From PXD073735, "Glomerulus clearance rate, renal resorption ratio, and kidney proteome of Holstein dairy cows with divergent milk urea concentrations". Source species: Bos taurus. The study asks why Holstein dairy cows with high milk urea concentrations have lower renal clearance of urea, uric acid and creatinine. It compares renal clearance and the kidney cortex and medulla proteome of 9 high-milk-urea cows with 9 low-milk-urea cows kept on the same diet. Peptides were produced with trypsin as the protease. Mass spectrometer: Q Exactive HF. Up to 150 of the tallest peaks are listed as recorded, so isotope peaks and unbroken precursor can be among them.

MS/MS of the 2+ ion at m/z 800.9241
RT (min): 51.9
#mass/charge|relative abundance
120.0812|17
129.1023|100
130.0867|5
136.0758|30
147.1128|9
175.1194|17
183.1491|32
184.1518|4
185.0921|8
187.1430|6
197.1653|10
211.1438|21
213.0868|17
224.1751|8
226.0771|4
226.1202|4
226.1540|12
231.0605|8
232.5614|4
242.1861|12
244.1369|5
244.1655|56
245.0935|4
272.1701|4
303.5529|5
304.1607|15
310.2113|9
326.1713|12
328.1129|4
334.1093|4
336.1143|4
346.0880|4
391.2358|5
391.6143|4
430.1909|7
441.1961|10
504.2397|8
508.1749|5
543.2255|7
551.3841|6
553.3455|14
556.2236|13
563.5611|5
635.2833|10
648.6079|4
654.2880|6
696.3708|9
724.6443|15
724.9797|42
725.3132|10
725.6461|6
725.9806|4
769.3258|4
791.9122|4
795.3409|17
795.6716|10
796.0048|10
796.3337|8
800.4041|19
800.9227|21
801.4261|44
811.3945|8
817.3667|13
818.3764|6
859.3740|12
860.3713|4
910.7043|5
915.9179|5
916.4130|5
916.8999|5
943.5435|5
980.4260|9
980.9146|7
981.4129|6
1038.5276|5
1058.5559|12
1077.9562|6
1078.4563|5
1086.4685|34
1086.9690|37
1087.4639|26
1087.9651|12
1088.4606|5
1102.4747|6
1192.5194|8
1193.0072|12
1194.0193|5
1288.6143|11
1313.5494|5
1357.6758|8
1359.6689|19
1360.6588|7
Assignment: KIASYNIDGTFFPK
Conf.: very high
Competing matches: none in contention
Elemental formula: C76H113N17O21
Calculated mass: 1599.8297 Da
Mass error: +2.5 ppm
Bonds covered: 8 of 13
Protein: Carboxylic ester hydrolase (CES3, F1MI11)
Protein positions: 312-325
Species: Bos taurus
Order not fixed by the main ion series: K1-I2, S4-Y5, N6-I7, G9-F11
Annotated peaks: y(1) at 147.11; y(2) at 244.17; y(3) at 391.24; y(6) at 696.37; y(7) at 811.39; y(9) at 1038.53; y(11) at 1288.61; y(12) at 1359.67; b(2) at 242.19; b(12) at 1357.68; y(1)-18 at 129.10; y(1)-17 at 130.09; y(2)-18 at 226.15; b(2)-18 at 224.18; prec-18^2+ at 791.91; prec^2+ at 800.92; Imm-F at 120.08; Imm-Y at 136.08